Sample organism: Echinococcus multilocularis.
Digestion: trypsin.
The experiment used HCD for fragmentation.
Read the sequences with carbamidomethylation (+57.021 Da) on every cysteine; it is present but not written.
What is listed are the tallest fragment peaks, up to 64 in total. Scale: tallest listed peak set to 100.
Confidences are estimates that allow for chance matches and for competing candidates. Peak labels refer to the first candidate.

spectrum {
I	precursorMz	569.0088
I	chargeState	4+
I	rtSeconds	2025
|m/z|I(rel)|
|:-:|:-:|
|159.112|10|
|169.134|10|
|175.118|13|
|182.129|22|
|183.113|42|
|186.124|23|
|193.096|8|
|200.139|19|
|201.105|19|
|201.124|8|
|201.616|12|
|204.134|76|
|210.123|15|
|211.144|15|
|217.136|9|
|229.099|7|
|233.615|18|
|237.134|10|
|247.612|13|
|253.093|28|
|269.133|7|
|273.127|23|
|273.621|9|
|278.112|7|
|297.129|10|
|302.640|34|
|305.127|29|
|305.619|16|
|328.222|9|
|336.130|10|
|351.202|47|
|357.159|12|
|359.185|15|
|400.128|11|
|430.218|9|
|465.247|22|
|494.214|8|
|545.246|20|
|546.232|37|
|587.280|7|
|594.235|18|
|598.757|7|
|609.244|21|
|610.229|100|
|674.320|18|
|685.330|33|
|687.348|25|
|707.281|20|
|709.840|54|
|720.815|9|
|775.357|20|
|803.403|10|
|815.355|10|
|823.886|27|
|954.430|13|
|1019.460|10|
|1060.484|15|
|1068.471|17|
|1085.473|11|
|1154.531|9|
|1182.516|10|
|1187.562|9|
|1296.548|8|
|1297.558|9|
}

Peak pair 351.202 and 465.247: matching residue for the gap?
The observed gap, 114.045, agrees with the residue mass of asparagine (N), 114.043.

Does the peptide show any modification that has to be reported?
Yes, the peptide has oxidation on M3.

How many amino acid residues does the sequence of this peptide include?
Peptide length = 19 residues.

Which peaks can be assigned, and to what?
m/z 204.13: y2 +GK
m/z 351.20: y3 +F
m/z 465.25: y4 +N
m/z 685.33: y6 +GY
m/z 1060.48: y9 +PFM
m/z 674.32: y11^2 +MR
m/z 709.84: y12^2 +A
m/z 775.36: y13^2 +M
m/z 823.89: y14^2 +P
m/z 186.12: y2-H2O
m/z 210.12: b2-H2O
m/z 357.16: b3-H2O
m/z 494.21: b4-H2O
m/z 247.61: b4-H2O^2
m/z 609.24: b5-H2O
m/z 610.23: b5-NH3
m/z 305.13: b5-H2O^2
m/z 305.62: b5-NH3^2
m/z 707.28: b6-NH3
m/z 598.76: b10-NH3^2
m/z 720.82: b12-NH3^2
m/z 200.14: a2
m/z 201.11: int. PM-CO
m/z 229.10: int. PM
m/z 253.09: int. HD
m/z 278.11: int. YN
m/z 359.19: int. AMR
m/z 400.13: int. M[+15.9949]HD
m/z 587.28: int. PMAMR

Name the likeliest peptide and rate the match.
#1 QVM[+15.9949]HDPMAMRPFMGYNFGK	secure, 99%